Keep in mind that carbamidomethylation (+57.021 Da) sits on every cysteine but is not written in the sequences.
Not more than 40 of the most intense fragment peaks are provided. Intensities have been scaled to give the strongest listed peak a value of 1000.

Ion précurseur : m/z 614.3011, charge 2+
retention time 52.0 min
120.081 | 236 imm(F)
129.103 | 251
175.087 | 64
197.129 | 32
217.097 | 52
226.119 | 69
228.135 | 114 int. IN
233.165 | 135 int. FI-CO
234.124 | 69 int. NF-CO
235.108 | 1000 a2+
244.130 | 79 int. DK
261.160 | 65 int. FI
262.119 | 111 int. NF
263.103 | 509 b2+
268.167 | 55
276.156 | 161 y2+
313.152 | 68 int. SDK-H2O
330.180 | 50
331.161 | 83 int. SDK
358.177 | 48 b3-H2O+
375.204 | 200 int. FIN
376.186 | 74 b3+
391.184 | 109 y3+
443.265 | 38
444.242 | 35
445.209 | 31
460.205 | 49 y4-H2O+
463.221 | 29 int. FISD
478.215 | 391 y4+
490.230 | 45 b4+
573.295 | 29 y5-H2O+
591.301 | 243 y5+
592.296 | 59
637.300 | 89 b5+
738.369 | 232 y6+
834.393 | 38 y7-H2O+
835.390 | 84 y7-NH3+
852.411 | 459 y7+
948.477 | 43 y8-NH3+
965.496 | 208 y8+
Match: DFINFISDKE
Confidence in the match: 0.99
Other candidates: none
Mods: none; Elemental formula: C56H82N12O19; Monoisotopic mass: 1226.5819 Da; Error: +4.7 ppm; Matched intensity: 87%; Bond coverage: 7 of 9; Protein: Thioredoxin-related transmembrane protein 1 (TMX1, Q9H3N1); Organism: Homo sapiens; Observed mass: 1226.588 Da; Residues the ladder does not order: D1-F2, K9-E10

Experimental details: The sample analysed here came from Homo sapiens. Ions fragmented via HCD.